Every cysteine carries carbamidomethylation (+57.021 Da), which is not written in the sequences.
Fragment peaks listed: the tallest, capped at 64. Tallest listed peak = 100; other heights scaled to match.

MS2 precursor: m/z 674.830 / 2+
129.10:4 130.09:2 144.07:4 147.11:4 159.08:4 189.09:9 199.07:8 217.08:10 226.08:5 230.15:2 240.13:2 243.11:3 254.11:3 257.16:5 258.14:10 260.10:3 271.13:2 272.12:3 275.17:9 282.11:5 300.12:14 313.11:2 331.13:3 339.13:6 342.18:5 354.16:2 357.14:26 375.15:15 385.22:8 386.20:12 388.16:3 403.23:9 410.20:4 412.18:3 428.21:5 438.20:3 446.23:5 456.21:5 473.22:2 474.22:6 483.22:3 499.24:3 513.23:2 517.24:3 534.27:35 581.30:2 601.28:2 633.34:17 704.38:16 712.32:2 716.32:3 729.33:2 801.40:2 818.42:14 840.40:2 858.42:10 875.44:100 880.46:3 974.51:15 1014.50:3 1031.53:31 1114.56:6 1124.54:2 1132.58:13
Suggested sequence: DTTGVGNAVMQQK
Est. probability: 99%
Mods: none
Molecular formula: C54H93N17O21S
Calculated mass: 1347.6453 Da
Intensity explained: 85%
Source protein: Nucleolar GTP-binding protein 1 (LOC113504280, A0A7E5WPP8)
Position in protein: 596-608
Neutral mass: 1347.645 Da
Stretches of unproven order: D1-T2
Labelled peaks:
  129.10 y1-H2O
  130.09 y1-NH3
  147.11 y1
  159.08 internal-TG
  189.09 a2
  199.07 b2-H2O
  217.08 b2
  243.11 internal-GNA
  257.16 y2-H2O
  258.14 y2-NH3
  275.17 y2
  300.12 b3-H2O
  342.18 internal-VGNA
  357.14 b4-H2O
  375.15 b4
  385.22 y3-H2O
  386.20 y3-NH3
  388.16 internal-MQQ
  403.23 y3
  446.23 a5
  456.21 b5-H2O
  474.22 b5
  513.23 b6-H2O
  517.24 y4-NH3
  534.27 y4
  633.34 y5
  704.38 y6
  716.32 b8
  801.40 y7-NH3
  818.42 y7
  858.42 y8-NH3
  875.44 y8
  974.51 y9
  1014.50 y10-NH3
  1031.53 y10
  1114.56 y11-H2O
  1132.58 y11

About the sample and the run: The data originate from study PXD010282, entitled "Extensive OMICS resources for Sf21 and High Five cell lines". The study covers Spodoptera frugiperda and Trichoplusia ni. Sample details: strain: High Five; material: cells; extract: tryptic peptides, high pH reversed-phase prefractionated; method: MaxQuant Andromeda peak list, HCD FTMS. Proteins were cut into peptides with trypsin. Fragments with a clear isotope pattern were recalculated as singly charged ions.